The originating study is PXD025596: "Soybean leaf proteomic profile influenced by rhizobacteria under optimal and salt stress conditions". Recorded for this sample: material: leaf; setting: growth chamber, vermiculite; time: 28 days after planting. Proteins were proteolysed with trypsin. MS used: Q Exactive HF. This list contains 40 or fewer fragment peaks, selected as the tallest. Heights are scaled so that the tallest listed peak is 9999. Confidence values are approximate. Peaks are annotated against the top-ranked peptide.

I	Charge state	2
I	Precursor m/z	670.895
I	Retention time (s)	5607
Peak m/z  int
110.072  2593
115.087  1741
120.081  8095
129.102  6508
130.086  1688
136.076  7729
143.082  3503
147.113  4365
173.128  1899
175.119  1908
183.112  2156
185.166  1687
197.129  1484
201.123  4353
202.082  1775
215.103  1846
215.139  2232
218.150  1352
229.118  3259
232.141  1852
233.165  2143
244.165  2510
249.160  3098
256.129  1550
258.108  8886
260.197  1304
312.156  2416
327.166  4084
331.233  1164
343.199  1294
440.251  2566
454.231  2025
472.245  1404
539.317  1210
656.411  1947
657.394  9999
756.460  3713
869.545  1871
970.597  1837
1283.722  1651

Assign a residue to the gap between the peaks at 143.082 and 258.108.
The gap comes to 115.026. The residue that fits is aspartate (D), residue mass 115.027.

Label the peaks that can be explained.
y1 at 147.113, y2 at 218.150, y3 at 331.233, y7 at 657.394, y8 at 756.460, y9 at 869.545, y10 at 970.597, b2 at 143.082, b3 at 258.108, b5 at 472.245, y1-H2O at 129.102, y1-NH3 at 130.086, y2-NH3 at 201.123, b5-H2O at 454.231, a2 at 115.087, int. VP at 197.129, int. LT at 215.139, int. DL at 229.118, int. PSA at 256.129, int. PSAA at 327.166, int. SAAI at 343.199, int. PSAAI at 440.251

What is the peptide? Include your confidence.
AADLTLVPSAAIAK (0.99)

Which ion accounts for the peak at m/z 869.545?
Assignment for m/z 869.545: y9, i.e. the last 9 residues (LVPSAAIAK), charge 1+.

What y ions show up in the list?
y1, y2, y3, y7, y8, y9 and y10.

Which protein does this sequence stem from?
Glycosyltransferase subfamily 4-like N-terminal domain-containing protein (LOC100780899, I1J786), residues 261 to 274; the same sequence is also encoded elsewhere (other genes: 1).